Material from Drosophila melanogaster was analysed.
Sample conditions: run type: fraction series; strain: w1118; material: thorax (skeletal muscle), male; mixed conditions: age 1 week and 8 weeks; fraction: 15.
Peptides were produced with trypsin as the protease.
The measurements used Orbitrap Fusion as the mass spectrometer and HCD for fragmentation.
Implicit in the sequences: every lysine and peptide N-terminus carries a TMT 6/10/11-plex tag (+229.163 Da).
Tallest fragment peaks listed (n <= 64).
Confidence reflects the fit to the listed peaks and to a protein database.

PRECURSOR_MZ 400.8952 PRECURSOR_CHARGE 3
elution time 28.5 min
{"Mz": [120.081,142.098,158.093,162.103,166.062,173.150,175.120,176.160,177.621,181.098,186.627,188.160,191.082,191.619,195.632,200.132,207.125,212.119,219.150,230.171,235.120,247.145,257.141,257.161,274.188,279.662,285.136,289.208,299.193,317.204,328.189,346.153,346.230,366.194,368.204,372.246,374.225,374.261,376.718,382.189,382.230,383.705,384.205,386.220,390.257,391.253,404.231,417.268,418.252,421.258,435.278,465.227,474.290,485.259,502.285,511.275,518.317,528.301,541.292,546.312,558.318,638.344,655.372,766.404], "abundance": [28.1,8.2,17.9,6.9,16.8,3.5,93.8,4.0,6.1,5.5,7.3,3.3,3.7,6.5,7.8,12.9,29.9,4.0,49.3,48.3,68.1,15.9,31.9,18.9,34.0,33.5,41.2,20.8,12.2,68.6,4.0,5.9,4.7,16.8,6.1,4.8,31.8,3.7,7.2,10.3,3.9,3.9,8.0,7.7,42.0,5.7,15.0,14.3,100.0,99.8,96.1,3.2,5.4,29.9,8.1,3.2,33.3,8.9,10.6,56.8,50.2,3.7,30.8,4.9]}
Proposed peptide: STQPHFVR - firm
PTMs: only the fixed ones; Chemical formula: C51[13C]4H86N15[15N]O14; Calculated mass: 1199.6614 Da; Mass error: +2.0 ppm; Matched intensity: 75%; Bonds covered: 7 of 7; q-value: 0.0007; Observed mass: 1199.664 Da; Order not fixed by the main ion series: none
Fragment matches: 120.081 immonium F | 158.093 y1-NH3 | 175.120 y1 | 207.125 int(PH-CO) | 219.150 int(FV-CO) | 230.171 whole tag | 235.120 int(PH) | 247.145 int(FV) | 257.141 int(HF-CO) | 257.161 y2-NH3 | 274.188 y2 | 279.662 y4(2+) | 285.136 int(HF) | 289.208 a1 | 317.204 b1 | 328.189 y5(2+) | 382.189 int(PHF) | 383.705 y6-NH3(2+) | 384.205 int(HFV) | 390.257 a2 | 404.231 y3-NH3 | 418.252 b2 | 421.258 y3 | 518.317 a3 | 528.301 b3-H2O | 541.292 y4-NH3 | 546.312 b3 | 558.318 y4 | 638.344 y5-NH3 | 655.372 y5 | 766.404 y6-NH3